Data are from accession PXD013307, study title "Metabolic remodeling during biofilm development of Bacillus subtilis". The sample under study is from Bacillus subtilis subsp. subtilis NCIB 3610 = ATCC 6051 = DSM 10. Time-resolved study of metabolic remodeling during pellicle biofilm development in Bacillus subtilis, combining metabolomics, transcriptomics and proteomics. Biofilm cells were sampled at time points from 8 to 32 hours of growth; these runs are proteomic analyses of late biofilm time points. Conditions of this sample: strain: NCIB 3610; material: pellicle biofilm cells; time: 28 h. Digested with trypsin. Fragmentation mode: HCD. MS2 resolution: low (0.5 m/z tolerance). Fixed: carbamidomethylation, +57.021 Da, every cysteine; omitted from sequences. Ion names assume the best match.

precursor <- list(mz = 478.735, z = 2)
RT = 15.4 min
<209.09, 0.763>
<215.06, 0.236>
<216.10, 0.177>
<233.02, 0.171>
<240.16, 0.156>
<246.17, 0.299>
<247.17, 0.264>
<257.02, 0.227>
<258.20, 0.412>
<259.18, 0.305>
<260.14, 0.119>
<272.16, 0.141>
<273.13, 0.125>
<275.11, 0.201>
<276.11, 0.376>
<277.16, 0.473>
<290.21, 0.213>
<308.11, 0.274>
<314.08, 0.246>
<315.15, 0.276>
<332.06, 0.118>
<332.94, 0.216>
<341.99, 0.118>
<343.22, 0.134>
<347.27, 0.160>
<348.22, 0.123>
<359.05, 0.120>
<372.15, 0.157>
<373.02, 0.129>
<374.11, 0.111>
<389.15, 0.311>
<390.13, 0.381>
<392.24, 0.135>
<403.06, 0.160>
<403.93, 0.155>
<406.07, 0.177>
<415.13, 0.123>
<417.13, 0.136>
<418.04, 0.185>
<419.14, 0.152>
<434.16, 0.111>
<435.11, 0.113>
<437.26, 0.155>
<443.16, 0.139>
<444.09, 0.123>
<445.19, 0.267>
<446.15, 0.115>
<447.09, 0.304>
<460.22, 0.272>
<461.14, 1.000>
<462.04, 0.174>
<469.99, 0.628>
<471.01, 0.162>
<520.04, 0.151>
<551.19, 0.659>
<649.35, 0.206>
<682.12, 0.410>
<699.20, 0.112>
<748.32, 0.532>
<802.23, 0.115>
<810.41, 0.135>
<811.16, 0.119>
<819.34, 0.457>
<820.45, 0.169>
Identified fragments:
y(2): 275.11
y(3): 406.07
y(5): 649.35
y(6): 748.32
y(7): 819.34
b(2): 209.09
b(3): 308.11
b(5): 551.19
b(5)(2+): 276.11
b(6): 682.12
y(3)-17: 389.15
b(3)-18: 290.21
p-18(2+): 469.99
y(7) 13C: 820.45
Peptide call: HAVENMQK [firm]
Modified residues: none; Calculated monoisotopic mass: 955.4546 Da; Matched intensity: 35%; Protein: Uroporphyrinogen-III C-methyltransferase (nasF, P42437); Residues: 372-379; Species: Bacillus subtilis; Residues whose order the peaks leave open: E4-N5, Q7-K8